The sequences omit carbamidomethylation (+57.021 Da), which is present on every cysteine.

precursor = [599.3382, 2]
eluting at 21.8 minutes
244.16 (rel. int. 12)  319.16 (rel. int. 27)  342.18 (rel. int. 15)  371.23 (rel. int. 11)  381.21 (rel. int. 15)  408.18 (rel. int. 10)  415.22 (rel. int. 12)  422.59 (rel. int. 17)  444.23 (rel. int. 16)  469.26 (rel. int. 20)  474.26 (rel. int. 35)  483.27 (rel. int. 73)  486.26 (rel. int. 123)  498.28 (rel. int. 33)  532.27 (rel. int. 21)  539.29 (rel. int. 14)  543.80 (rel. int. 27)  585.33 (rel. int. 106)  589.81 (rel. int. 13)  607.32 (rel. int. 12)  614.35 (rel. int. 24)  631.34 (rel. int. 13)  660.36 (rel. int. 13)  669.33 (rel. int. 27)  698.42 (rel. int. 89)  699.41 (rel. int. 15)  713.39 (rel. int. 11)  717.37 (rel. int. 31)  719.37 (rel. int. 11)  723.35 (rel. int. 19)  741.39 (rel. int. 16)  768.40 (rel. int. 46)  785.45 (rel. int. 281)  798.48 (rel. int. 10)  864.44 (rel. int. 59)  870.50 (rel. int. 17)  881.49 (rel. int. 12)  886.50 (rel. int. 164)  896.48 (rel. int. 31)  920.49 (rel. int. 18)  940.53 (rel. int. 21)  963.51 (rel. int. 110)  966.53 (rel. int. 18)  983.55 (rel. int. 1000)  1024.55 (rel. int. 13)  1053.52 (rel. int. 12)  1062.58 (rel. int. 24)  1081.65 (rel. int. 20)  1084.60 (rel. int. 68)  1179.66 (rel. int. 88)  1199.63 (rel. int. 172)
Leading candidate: LTPTSLVAGNPK
Estimated probability: 0.99
PTMs: none; Elemental formula: C53H92N14O17; Calculated mass: 1196.6765 Da; Mass error: -12.2 ppm; Matched intensity: 64%; Bonds covered: 8 of 11; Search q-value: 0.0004; Taxon: Periconia digitata; Measured neutral mass: 1196.662 Da; Order taken from the database: A8-N10, P11-K12
Peak assignments: 244.16 y2 | 371.23 int SLVA | 483.27 y10-H2O²⁺ | 486.26 y5 | 585.33 y6 | 698.42 y7 | 785.45 y8 | 886.50 y9 | 966.53 y10-NH3 | 983.55 y10 | 1084.60 y11

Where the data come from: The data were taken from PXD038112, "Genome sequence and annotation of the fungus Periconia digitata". The sample analysed here came from Periconia digitata. Sample conditions: strain: Y3 (CNCM I-4278); material: mycelium. Digestion was done with trypsin. Which instrument? timsTOF Pro.